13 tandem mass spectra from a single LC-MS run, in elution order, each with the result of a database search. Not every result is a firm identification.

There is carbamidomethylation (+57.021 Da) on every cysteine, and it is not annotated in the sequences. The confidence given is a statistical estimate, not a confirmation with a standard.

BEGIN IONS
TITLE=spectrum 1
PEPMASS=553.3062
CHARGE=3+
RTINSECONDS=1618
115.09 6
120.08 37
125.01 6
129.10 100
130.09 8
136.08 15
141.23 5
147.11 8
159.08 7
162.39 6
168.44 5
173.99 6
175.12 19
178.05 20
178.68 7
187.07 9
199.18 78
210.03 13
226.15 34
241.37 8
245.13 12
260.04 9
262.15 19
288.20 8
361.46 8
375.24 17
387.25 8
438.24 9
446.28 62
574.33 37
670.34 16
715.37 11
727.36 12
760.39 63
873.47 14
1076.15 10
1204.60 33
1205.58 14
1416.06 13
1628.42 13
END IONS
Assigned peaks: y1 +R (175.12) | y2 +S (262.15) | y3 +L (375.24) | y4 +A (446.28) | y5 +Q (574.33) | y7 +GE (760.39) | y8 +I (873.47) | y11 +SDE (1204.60) | y13^2 +PK (715.37) | y2-NH3 (245.13) | a2 (199.18) | GE-CO internal (159.08) | GE internal (187.07) | PK internal (226.15) | PKSDEI internal (670.34)
Candidates: {"ILPKSDEIGEQALSR as its M+2 isotope": "99%"}
Cleavages seen: 9 of 14

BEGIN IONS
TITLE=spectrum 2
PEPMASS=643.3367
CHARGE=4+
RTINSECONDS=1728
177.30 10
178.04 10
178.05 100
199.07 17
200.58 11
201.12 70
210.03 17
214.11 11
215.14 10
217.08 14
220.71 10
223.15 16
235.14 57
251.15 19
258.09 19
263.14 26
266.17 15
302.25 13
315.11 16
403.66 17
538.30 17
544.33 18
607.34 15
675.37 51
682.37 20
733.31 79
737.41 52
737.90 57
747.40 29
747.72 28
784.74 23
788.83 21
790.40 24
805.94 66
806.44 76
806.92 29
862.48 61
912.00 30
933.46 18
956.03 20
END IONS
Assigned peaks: y4^2 (266.17) | y12^2 (737.41) | y13^2 +H (805.94) | y14^2 +L (862.48) | y15^2 +V (912.00) | y17^3 +NS (675.37) | y19^3 +SE (747.40) | y20^3 +E (790.40) | b2 +SL (201.12) | y12^2 isotope (737.90) | y13^2 isotope (806.44)
Candidates: {"SLESENSVLHLQISEKEDVRTR as its M+1 isotope": "90%"}
Cleavages seen: 8 of 21

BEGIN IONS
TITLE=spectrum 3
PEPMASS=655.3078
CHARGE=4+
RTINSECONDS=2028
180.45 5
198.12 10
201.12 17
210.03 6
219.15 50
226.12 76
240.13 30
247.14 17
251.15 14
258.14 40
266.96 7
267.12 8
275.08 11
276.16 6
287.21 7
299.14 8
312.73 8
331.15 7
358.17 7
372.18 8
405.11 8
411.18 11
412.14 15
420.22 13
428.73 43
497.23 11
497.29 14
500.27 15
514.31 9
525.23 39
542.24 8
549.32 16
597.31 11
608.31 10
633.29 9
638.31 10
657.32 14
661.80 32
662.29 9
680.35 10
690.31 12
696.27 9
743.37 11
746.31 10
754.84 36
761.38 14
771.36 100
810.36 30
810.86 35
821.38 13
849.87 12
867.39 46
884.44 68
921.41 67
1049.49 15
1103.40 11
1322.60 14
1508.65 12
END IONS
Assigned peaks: y2 +EK (276.16) | y6 (761.38) | y7 +C (921.41) | y8 +K (1049.49) | y10^2 +SE (633.29) | y11 +G (1322.60) | y11^2 (661.80) | y12 +W (1508.65) | y12^2 (754.84) | y14^2 +PQ (867.39) | b2 +FV (247.14) | b4 +IH (497.29) | b5 +C (657.32) | b6 +N (771.36) | b7 +I (884.44) | y2-H2O (258.14) | y4-NH3 (500.27) | y6-H2O (743.37) | y6-H2O^2 (372.18) | y12-NH3^2 (746.31) | y13-NH3^2 (810.36) | a2 (219.15) | PQ-CO internal (198.12) | PQ internal (226.12) | IH internal (251.15) | CN internal (275.08) | CED internal (405.11) | IHC internal (411.18) | HCN internal (412.14) | IHCN internal (525.23) | y13-NH3^2 isotope (810.86)
Candidates: {"FVIHCNIPQWGSEKCEDQLEK as its M+1 isotope": "99%"}
Cleavages seen: 12 of 20

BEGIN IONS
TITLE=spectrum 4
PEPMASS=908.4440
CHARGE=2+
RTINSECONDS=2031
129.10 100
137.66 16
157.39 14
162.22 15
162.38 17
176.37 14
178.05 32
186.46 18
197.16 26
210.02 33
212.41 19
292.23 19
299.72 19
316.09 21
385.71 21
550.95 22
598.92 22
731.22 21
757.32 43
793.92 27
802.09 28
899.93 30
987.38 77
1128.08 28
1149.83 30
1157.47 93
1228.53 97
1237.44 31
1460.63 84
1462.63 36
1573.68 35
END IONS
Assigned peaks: y6 (757.32) | y8 +DD (987.38) | y10 +GI (1157.47) | y11 +A (1228.53) | y13 +TM (1460.63) | y14 +L (1573.68)
Candidates: {"KLLTMAGIDDCYTSAR as its M+1 isotope": "90%"}
Cleavages seen: 6 of 15

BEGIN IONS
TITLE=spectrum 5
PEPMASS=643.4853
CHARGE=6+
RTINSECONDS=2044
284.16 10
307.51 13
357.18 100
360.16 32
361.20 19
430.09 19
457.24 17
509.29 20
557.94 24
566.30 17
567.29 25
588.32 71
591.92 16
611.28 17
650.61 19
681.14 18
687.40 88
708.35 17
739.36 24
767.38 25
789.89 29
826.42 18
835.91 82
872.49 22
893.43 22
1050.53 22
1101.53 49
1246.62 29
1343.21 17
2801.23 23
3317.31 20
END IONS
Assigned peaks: y2 +WR (361.20) | y4 +QV (588.32) | y5 +V (687.40) | y10^2 (566.30) | y11 +D (1246.62) | y14^2 +GMV (767.38) | y15^2 +H (835.91) | b3 +VEQ (357.18) | PFD internal (360.16)
Candidates: {"VEQVPFDSSALHTNKTMVAQHGMVDDGSGKVQVWR as its M+2 isotope": "80%", "VEQVPFDSSALHTNKTMVAQ[Deamidated]HGMVDDGSGKVQVWR as its M+1 isotope": "5%", "anything else": "15%"}
Deamidation and a 13C precursor both add about 1 Da.

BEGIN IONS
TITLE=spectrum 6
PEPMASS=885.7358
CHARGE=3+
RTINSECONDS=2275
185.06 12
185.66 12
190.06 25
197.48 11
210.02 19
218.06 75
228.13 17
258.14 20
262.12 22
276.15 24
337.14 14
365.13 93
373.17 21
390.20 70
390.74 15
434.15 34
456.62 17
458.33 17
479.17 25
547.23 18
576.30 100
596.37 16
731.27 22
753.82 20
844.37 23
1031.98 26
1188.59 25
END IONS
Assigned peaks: y2 +EK (276.15) | y3 +N (390.20) | y5 +SV (576.30) | y21^2 (1031.98) | b2 +CG (218.06) | b3 +F (365.13) | b4 +N (479.17) | y2-H2O (258.14) | y3-NH3 (373.17) | y17-NH3^2 (844.37) | a2 (190.06) | a3 (337.14) | NL internal (228.13) | FN internal (262.12)
Candidates: {"CGFNLSSALGGDHGNYGSNAVSVNEK as its M+1 isotope": "90%"}
Cleavages seen: 7 of 25

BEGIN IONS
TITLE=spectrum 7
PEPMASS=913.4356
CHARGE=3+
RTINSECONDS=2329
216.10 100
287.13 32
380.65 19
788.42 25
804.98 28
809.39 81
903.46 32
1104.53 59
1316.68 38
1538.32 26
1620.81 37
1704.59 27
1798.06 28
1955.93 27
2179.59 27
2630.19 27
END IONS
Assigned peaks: y7 (788.42) | y8 +D (903.46) | y10 +NS (1104.53) | y12 +LV (1316.68) | b2 +SQ (216.10) | b3 +A (287.13)
Candidates: {"SQASWGTGDDITTTLVNSDGEEVAKR as its M+1 isotope": "60%", "anything else": "40%"}

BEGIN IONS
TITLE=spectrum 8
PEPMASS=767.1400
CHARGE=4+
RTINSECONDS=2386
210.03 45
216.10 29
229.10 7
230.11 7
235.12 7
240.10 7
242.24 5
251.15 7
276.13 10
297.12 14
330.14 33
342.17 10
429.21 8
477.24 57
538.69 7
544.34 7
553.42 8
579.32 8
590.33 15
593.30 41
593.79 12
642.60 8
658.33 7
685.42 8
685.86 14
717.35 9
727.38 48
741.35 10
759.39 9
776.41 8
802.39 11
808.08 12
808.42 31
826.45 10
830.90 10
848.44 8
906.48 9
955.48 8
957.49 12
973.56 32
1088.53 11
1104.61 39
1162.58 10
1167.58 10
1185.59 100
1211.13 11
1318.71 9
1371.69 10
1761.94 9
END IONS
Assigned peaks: y5 (477.24) | y6 +I (590.33) | y7 +H (727.38) | y8 +V (826.45) | y9 +M (957.49) | y10 +M (1088.53) | y11 +P (1185.59) | y11^2 (593.30) | y13^2 +GK (685.86) | y21^2 (1162.58) | y22^2 +P (1211.13) | y11-H2O (1167.58) | GGT internal (216.10) | PM internal (229.10) | TQ internal (230.11) | PH internal (235.12) | HL internal (251.15) | FQ internal (276.13)
Candidates: {"VTQGQEPPHLMSLFQGKPMMVHIGGTSR as its M+2 isotope": "90%"}
Cleavages seen: 10 of 27

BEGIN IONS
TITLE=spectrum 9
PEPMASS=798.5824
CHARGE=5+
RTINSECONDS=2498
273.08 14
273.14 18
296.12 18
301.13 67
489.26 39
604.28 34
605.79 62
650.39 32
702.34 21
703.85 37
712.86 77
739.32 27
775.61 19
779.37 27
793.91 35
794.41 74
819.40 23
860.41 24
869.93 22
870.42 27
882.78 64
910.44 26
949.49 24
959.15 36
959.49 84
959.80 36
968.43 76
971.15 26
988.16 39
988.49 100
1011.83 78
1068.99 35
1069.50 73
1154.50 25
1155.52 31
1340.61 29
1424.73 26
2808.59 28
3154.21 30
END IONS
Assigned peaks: y4 (489.26) | y5 +D (604.28) | y8 +SNY (968.43) | y11 +WSV (1340.61) | y12^2 +H (739.32) | y15^2 +DVK (910.44) | y18^2 +TTD (1068.99) | b2 +HY (301.13) | b7 (949.49) | b9^2 +CT (605.79) | b11 +LT (1424.73) | b11^2 (712.86) | b6-NH3 (819.40) | b11-H2O^2 (703.85) | b14-H2O^2 (860.41) | a2 (273.14) | y18^2 isotope (1069.50)
Candidates: {"HYHRLELCTLTPDTLTTDDVKHWSVSNYDGAWR as its M+2 isotope": "90%"}
Cleavages seen: 11 of 32

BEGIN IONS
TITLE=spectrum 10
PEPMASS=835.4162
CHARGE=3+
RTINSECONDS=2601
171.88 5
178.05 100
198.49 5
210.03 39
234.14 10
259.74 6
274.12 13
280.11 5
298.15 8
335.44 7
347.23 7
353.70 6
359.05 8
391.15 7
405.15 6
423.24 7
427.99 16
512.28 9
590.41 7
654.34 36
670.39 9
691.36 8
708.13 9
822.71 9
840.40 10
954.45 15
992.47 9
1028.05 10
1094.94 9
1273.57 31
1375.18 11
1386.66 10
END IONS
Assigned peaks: y2 +SK (234.14) | y3 +L (347.23) | y6 +GSY (654.34) | y8 +AD (840.40) | y9 +N (954.45) | y12 +GDF (1273.57) | y13 +L (1386.66) | b2-NH3 (298.15)
Candidates: {"KWKTDNVMILGDFNADGSYLSK as its M+2 isotope": "85%", "anything else": "15%"}
Cleavages seen: 7 of 21

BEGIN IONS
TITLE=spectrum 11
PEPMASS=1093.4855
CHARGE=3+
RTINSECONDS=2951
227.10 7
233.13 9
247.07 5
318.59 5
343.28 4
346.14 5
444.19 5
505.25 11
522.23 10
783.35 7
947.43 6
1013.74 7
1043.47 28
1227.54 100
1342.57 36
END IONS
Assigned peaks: y4 (505.25) | y6 +YD (783.35) | y8 +PY (1043.47) | y8^2 (522.23) | y10 +PS (1227.54) | y11 +D (1342.57)
Candidates: {"QCSIINSDVFAACQNQVDPSPYYDACVR as its M+1 isotope": "55%", "anything else": "45%"}

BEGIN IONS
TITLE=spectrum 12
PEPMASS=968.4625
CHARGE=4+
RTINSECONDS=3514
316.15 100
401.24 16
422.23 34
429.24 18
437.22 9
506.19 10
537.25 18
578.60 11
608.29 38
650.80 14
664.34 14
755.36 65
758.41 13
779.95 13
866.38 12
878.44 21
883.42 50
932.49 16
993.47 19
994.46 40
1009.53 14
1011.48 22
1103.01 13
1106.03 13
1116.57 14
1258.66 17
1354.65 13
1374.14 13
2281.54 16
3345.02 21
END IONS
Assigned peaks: y4 (422.23) | y5 +D (537.25) | y6 +A (608.29) | y7 +F (755.36) | y8 +Q (883.42) | y9 +Q (1011.48) | b3 +SID (316.15) | b4 +L (429.24) | y8-NH3 (866.38) | y9-H2O (993.47) | y9-NH3 (994.46) | a4 (401.24)
Candidates: {"SIDLLDDTEYKEYKM[Oxidation]QLSQSLDNLQQFADSTSK as its M+1 isotope": "70%", "SIDLLDDTEYKEYKM[Oxidation]QLSQSLDN[Deamidated]LQQFADSTSK": "10%", "anything else": "20%"}
Deamidation and a 13C precursor both add about 1 Da.

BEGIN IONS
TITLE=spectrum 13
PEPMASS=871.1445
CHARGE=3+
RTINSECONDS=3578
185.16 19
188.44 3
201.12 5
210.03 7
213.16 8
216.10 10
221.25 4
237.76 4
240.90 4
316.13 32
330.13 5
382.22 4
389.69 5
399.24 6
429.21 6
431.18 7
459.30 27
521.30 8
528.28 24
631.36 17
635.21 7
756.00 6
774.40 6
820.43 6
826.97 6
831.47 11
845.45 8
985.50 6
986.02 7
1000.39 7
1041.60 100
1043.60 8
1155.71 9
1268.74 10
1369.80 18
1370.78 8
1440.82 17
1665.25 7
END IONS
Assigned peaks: y4 (459.30) | y6 +GD (631.36) | y8 +SL (831.47) | y10 +PL (1041.60) | y10^2 (521.30) | y12 +NL (1268.74) | y13 +T (1369.80) | y14 +A (1440.82) | b2 +VI (213.16) | b3 +W (399.24) | b4 +E (528.28) | a2 (185.16) | TV internal (201.12) | WE internal (316.13) | VDD internal (330.13) | IWE internal (429.21) | TVDD internal (431.18)
Candidates: {"VIWEITVDDVATNLPLSLGDGKVR as its M+1 isotope": "90%"}
Cleavages seen: 10 of 23

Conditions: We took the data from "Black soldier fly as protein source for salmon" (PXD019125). Species sampled: Salmo salar. Sample conditions: material: skin mucus; time: 7 weeks of feeding. Peptides were generated by digestion with trypsin. Acquisition details: instrument Q Exactive, fragmentation HCD.